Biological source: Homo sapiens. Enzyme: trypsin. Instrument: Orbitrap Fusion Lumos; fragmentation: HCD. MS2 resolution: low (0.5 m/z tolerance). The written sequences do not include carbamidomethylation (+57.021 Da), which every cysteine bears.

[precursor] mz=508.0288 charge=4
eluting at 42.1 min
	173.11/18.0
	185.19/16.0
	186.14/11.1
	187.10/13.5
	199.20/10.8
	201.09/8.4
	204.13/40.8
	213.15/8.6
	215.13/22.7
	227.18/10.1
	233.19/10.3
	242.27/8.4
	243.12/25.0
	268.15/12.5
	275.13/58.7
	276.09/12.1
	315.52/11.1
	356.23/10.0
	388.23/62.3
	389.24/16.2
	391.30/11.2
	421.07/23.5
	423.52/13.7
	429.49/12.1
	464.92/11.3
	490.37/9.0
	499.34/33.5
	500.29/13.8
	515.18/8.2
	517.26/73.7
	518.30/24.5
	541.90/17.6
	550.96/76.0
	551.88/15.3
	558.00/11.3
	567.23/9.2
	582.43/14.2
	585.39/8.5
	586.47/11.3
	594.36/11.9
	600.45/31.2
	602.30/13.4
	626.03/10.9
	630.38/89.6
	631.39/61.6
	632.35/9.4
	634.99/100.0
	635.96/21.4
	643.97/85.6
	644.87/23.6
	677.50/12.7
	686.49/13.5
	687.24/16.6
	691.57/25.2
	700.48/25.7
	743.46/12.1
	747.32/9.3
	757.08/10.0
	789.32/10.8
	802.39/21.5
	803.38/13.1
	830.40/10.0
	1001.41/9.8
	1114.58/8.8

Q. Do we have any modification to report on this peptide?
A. No reportable modification.

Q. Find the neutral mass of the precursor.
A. 2028.086 Da; that is (m/z − 1.00728) times 4.

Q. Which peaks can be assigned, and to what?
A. y2 = 204.13 | y3 = 275.13 | y4 = 388.23 | y5 = 517.26 | y6 = 630.38 | y7 = 743.46 | y8 = 830.40 | b2 = 173.11 | b10²⁺ = 550.96 | b11²⁺ = 600.45 | b12²⁺ = 643.97 | b13²⁺ = 700.48 | b14²⁺ = 757.08 | y2-NH3 = 187.10 | b3-H2O = 268.15 | b12-H2O²⁺ = 634.99 | b8²⁺ or b12³⁺ = 429.49 | y4+i = 389.24 | y5+i = 518.30

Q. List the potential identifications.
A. ATLKDDRGQDVSILEIAGK
Confidence in the match: very strong
Other candidates: none

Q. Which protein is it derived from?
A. Myomesin-2 (MYOM2, P54296), residues 1200 to 1218.